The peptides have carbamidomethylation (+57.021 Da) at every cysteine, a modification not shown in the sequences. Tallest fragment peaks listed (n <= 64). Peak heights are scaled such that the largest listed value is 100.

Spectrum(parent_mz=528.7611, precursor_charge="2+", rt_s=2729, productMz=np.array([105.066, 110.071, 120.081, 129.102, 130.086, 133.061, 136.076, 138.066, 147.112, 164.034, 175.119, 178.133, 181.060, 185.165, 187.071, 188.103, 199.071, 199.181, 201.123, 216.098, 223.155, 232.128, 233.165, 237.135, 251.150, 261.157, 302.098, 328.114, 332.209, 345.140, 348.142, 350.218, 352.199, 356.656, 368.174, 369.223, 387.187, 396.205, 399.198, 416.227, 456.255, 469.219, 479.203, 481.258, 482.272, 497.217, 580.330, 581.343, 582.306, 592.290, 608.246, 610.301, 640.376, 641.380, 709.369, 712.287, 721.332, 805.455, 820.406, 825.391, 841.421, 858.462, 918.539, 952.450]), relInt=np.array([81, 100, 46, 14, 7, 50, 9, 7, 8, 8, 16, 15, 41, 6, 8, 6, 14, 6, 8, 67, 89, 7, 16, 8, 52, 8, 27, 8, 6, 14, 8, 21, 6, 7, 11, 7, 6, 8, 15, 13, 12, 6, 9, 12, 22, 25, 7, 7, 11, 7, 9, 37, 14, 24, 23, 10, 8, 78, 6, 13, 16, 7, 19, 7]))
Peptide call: SQEMVHLVN
Confidence: near certain
PTMs: none
Chemical formula: C44H73N13O15S
Theoretical neutral mass: 1055.5070 Da
Precursor error: +0.6 ppm
Explained intensity: 33%
Cleavages seen: 7 of 8
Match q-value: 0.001
Source protein: CD44 antigen (CD44, P16070)
Organism: Homo sapiens
Measured neutral mass: 1055.508 Da
Order not fixed by the main ion series: S1-Q2
Fragment ions:
ion	m/z
H immonium	110.071
y1	133.061
a2	188.103
b2-NH3	199.071
b2	216.098
y2	232.128
b3-NH3	328.114
b3	345.140
b6-NH3(2+)	348.142
VHL internal	350.218
b6(2+)	356.656
MVH internal	368.174
MVHL internal	481.258
y4	482.272
EMVH internal	497.217
y5	581.343
b7	825.391
y7	841.421
y8-NH3	952.450

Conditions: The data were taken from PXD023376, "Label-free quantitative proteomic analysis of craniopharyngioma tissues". Material from Homo sapiens was analysed. Proteins were digested with trypsin. Which instrument and fragmentation? Q Exactive Plus and HCD.